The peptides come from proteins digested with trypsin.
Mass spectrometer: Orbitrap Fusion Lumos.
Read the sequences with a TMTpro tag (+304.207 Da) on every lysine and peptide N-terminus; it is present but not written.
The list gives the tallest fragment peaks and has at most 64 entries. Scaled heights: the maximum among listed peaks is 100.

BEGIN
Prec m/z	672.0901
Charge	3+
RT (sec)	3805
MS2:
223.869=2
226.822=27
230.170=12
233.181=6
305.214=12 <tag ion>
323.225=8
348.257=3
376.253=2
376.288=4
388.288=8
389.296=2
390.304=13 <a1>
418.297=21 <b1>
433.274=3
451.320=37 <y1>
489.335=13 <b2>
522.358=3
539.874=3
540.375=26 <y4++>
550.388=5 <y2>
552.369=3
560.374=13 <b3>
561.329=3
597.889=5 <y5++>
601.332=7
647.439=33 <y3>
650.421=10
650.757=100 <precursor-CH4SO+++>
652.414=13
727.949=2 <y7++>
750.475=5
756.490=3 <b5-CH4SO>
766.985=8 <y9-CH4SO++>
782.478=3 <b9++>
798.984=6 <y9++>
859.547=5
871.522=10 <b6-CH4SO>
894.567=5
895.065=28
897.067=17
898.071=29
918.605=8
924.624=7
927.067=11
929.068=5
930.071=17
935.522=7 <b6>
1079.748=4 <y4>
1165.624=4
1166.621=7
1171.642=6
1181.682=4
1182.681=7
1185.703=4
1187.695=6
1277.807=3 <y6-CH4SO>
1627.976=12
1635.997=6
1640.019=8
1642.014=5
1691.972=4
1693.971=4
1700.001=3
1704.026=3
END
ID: IAALM[+15.9949]DKPVK, 99%
Mods: oxidation on M5
Chemical formula: C73[13C]21H163N15[15N]6O23S
Theoretical neutral mass: 2013.2478 Da
Mass error: +0.3 ppm
Explained intensity: 49%
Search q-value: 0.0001
Measured neutral mass: 2013.248 Da
Residues whose order the peaks leave open: L4-M5